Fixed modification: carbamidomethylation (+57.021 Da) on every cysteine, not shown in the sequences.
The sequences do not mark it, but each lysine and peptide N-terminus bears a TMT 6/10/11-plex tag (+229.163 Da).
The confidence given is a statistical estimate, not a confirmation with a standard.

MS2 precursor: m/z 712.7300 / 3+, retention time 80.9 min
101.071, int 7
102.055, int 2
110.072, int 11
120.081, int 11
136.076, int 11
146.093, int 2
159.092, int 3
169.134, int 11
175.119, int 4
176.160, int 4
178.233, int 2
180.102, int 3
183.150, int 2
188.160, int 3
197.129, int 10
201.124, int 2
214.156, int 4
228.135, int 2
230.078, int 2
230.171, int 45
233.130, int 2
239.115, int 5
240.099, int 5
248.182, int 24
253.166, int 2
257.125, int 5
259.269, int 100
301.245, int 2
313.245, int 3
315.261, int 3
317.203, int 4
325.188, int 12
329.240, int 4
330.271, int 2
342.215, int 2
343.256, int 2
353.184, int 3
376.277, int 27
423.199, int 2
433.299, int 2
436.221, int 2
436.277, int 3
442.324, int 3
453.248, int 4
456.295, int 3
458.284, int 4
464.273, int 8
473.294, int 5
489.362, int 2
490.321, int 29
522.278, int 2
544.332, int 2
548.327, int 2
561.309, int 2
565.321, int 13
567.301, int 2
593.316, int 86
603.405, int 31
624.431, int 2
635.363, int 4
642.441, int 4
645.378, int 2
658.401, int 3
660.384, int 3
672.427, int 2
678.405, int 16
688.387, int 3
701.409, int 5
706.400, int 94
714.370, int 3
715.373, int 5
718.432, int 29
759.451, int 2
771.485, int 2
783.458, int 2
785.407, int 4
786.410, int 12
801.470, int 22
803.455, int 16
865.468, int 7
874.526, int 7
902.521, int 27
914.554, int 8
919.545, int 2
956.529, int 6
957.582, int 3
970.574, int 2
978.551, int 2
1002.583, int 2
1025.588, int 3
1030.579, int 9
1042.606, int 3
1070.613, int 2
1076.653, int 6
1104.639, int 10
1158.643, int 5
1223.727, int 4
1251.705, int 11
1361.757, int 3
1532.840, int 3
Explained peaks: 376.277: y1 +K | 490.321: y2 +N | 603.405: y3 +L | 718.432: y4 +N(+0.98) | 865.468: y5 +M(+15.99) | 978.551: y6 +L | 317.203: b1 +S | 464.273: b2 +F | 593.316: b3 +E | 706.400: b4 +I | 803.455: b5 +P | 902.521: b6 +V | 1030.579: b7 +Q | 1158.643: b8 +Q | 473.294: y2-NH3 | 701.409: y4-NH3 | 801.470: y5-CH4SO | 914.554: y6-CH4SO | 688.387: b4-H2O | 436.277: a2 | 565.321: a3 | 678.405: a4 | 874.526: a6 | 1002.583: a7 | 169.134: internal PV-CO | 197.129: internal PV | 228.135: internal VQ | 257.125: internal QQ | 325.188: internal PVQ | 453.248: internal PVQQ | 101.071: imm. Q | 102.055: imm. E | 120.081: imm. F | 230.171: tag ion
Proposed peptide: SFEIPVQQLM(+15.99)N(+0.98)LNK
Assignment confidence: 0.99
Elemental formula: C90[13C]8H160N20[15N]2O28S
Monoisotopic mass: 2135.1702 Da
Intensity explained: 62%
Bond coverage: 13 of 13
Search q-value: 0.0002
From protein: Uncharacterized protein YkzQ (ykzQ, C0H403)
Position in protein: 45-58
Order not shown by the fragments: none

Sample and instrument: Sample origin: Bacillus subtilis PY79. Experimental condition: strain: PY79; material: mature spores; extract: high pH reversed-phase peptide fraction; fraction: 5. Proteolytic enzyme: trypsin. The mass spectrometer used for acquisition was Orbitrap Fusion.